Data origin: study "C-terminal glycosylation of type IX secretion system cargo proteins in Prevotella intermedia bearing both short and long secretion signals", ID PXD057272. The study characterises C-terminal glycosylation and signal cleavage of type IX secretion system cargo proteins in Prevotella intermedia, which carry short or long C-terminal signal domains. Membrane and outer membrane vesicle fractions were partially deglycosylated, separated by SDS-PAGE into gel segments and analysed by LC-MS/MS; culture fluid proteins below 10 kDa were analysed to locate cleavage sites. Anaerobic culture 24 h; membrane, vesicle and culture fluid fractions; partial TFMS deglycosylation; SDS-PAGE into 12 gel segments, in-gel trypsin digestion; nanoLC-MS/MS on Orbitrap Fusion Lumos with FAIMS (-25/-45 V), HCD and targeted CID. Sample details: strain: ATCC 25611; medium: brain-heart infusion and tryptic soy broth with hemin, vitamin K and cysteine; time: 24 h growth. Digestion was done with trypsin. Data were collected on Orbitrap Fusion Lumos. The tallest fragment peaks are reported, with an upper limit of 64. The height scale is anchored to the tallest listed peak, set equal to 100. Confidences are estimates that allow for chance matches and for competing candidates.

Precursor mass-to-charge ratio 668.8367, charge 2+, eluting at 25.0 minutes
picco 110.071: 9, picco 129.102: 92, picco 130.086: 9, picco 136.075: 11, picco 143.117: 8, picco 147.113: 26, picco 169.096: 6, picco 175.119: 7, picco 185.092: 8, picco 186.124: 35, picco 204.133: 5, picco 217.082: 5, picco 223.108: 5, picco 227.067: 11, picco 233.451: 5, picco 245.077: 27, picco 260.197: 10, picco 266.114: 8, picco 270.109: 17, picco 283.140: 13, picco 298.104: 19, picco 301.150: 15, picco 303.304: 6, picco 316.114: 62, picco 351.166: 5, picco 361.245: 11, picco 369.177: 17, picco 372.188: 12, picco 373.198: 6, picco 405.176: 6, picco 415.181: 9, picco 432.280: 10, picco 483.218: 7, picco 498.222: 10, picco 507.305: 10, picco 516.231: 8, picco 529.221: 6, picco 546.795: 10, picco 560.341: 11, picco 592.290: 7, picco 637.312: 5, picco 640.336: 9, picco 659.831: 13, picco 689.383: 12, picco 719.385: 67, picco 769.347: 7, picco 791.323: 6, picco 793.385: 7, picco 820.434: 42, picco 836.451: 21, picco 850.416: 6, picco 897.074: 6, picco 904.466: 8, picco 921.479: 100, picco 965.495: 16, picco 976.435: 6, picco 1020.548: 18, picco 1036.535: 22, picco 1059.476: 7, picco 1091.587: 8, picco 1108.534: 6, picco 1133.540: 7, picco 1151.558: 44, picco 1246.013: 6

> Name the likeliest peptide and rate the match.
GKDAEFEQATLK (90%)

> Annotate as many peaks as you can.
129.102 (y1-H2O), 1151.558 (y10), 186.124 (b2), 147.113 (y1), 1036.535 (y9), 836.451 (y7), 965.495 (y8), 301.150 (b3), 283.140 (b3-H2O), 659.831 (precursor-H2O++), 372.188 (b4), 689.383 (y6), 560.341 (y5), 361.245 (y3), 432.280 (y4), 260.197 (y2), 130.086 (y1-NH3), 640.336 (y11++), 1059.476 (b10-H2O), 1133.540 (y10-H2O), 483.218 (b5-H2O), 976.435 (b9), 169.096 (b2-NH3), 405.176 (int FEQ)
Likely co-fragmented peptide: EDAVTTPDRFGK, 2+, precursor 668.33. Ions: 204.133 (y2), 245.077 (b2), 316.114 (b3), 415.181 (b4), 507.305 (y4), 516.231 (b5), 719.385 (y6), 820.434 (y7), 921.479 (y8), 1020.548 (y9), 1091.587 (y10)